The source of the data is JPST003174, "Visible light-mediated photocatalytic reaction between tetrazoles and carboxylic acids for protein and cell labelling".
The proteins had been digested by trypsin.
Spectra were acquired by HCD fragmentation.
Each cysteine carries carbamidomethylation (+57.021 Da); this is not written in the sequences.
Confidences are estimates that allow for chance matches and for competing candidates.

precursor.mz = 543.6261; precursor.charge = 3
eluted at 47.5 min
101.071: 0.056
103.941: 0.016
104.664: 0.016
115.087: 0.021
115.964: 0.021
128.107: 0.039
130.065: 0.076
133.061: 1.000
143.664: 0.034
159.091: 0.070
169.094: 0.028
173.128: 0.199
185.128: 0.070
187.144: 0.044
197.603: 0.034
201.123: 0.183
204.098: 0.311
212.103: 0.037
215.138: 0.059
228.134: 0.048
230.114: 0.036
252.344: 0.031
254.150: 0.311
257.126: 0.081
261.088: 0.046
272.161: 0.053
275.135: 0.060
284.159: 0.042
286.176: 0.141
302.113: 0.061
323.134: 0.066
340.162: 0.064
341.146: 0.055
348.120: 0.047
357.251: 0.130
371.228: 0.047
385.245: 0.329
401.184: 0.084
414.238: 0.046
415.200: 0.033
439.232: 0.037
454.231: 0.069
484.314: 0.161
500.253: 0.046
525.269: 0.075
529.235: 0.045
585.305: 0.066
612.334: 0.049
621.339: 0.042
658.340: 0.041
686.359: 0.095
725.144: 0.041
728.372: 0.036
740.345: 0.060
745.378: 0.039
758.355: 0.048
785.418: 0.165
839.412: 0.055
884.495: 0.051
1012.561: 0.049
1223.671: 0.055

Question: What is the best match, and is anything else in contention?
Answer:
* VTALVN[Deamidated]WVQQTLAAN (probable)

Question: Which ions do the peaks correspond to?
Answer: 101.071 immonium Q; 133.061 y1; 159.091 immonium W; 173.128 a2; 185.128 internal-AL; 187.144 internal-TL-CO; 201.123 b2; 204.098 y2; 212.103 internal-QT-H2O; 215.138 internal-TL; 228.134 internal-VQ; 230.114 internal-QT; 254.150 b3-H2O; 257.126 y3-H2O; 272.161 b3; 275.135 y3; 286.176 internal-TAL; 302.113 internal-N[Deamidated]W; 357.251 a4; 385.245 b4; 401.184 internal-VN[Deamidated]W; 414.238 internal-QTLA; 484.314 b5; 500.253 internal-VN[Deamidated]WV; 745.378 y7; 785.418 b7; 884.495 b8

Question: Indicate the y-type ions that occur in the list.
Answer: y1, y2, y3 and y7.

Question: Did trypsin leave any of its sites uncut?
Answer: It has none.

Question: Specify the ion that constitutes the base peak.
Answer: m/z 133.061 = y1; the last residue (N), charge 1+.